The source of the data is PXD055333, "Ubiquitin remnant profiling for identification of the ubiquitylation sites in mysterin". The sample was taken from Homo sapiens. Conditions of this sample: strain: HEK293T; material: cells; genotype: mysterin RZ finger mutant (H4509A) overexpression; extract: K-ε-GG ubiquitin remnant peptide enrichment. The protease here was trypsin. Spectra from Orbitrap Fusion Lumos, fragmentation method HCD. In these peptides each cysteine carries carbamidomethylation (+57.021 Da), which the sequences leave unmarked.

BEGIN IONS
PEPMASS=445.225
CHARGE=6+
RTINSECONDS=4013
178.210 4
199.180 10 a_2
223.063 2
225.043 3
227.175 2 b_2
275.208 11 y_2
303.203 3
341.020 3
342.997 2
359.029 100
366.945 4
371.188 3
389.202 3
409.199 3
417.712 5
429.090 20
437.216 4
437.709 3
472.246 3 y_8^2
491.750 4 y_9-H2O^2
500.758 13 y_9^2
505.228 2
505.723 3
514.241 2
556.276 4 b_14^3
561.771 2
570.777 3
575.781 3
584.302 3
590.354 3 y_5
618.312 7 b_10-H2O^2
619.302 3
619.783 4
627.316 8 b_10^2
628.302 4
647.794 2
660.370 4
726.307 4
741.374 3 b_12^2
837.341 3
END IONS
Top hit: LIQFHFHWGSLDGQGSEHTVDKK
How sure: 90%
Mods: none
Chemical formula: C121H176N34O35
Theoretical neutral mass: 2665.3037 Da
Matched intensity: 25%
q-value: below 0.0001
Measured neutral mass: 2665.306 Da